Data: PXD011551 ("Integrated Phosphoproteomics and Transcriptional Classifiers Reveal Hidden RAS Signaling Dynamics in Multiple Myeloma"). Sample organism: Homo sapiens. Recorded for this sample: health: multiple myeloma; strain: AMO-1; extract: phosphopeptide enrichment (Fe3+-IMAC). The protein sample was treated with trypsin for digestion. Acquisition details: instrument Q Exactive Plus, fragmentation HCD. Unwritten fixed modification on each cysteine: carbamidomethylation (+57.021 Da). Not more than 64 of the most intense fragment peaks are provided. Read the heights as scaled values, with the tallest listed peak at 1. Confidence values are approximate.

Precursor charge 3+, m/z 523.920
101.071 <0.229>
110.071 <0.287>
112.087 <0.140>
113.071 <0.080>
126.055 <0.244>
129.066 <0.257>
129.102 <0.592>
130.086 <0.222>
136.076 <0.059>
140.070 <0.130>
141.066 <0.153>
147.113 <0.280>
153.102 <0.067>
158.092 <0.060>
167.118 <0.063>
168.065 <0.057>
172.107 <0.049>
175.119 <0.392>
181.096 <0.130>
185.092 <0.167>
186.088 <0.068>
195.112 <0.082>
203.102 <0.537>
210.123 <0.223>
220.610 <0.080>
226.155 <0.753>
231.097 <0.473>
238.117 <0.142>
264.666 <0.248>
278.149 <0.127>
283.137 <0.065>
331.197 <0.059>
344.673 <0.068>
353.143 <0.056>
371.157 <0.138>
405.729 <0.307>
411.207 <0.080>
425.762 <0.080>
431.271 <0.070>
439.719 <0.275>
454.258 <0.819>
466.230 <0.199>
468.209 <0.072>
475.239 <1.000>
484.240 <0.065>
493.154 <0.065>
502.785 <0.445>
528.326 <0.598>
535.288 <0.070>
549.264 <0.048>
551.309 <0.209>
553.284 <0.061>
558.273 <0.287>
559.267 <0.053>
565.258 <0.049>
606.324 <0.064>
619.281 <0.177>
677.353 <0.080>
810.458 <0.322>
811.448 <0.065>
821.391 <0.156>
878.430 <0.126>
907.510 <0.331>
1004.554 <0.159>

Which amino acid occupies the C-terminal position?
Arginine (R).

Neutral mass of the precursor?
1568.738 Da [(m/z − 1.00728) × 3].

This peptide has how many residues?
Its length is 15 residues.

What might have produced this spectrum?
{"TEGT(ph)PPPPGQPAKGR": "very likely", "T(ph)EGTPPPPGQPAKGR": "long shot"}
The fragments leave the site open.

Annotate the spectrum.
- y1 +R, 175.119
- y4 +AKG, 431.271
- y5 +P, 528.326
- y5(2+), 264.666
- y8 +PGQ, 810.458
- y8(2+), 405.729
- y9 +P, 907.510
- y9(2+), 454.258
- y10 +P, 1004.554
- y10(2+), 502.785
- y11(2+) +P, 551.309
- b2 +TE, 231.097
- y1-NH3, 158.092
- y3-NH3(2+), 172.107
- b4-H3PO4, 371.157
- b5-H3PO4, 468.209
- b6-H3PO4, 565.258
- a2, 203.102
- int(PP-CO), 167.118
- int(GQ), 186.088
- int(PP), 195.112
- int(PGQ), 283.137
- Q immonium, 101.071
- R-NH3 immonium, 112.087

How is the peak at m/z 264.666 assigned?
m/z 264.666, ion y5(2+), the last 5 residues (PAKGR), charge 2+.

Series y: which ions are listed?
y1, y4, y5, y8, y9, y10 and y11.

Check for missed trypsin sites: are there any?
1 altogether: after K13.

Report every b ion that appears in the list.
b2.